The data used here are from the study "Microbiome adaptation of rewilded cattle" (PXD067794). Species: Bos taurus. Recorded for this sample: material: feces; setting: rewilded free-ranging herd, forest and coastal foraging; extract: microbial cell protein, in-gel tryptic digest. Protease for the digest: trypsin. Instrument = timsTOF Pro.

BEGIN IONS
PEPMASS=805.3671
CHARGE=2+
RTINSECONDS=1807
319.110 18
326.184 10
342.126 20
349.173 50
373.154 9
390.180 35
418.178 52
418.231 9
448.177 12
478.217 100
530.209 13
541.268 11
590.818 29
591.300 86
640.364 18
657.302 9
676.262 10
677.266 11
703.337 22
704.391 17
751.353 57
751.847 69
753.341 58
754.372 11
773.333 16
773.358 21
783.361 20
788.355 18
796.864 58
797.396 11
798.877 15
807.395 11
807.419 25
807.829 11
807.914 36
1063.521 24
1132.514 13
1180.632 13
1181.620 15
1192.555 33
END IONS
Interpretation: GM[Oxidation]NVEEETLIEKDS, 99%
PTMs: oxidation on M2; Calculated mass: 1608.7189 Da; Error: +0.5 ppm; Intensity explained: 48%; Bond coverage: 9 of 13; Source protein: Mucin 13, cell surface associated (MUC13, E1BAQ3); Protein's organism: Bos taurus; Precursor neutral mass: 1608.720 Da; Termini: one end was not made by the enzyme
Annotation:
319.110 b3
349.173 y3
390.180 a4
418.178 b4
478.217 y4
591.300 y5
676.262 b6
703.337 y12^2+
704.391 y6
796.864 precursor-NH3^2+
1063.521 y9
1132.514 b10
1192.555 y10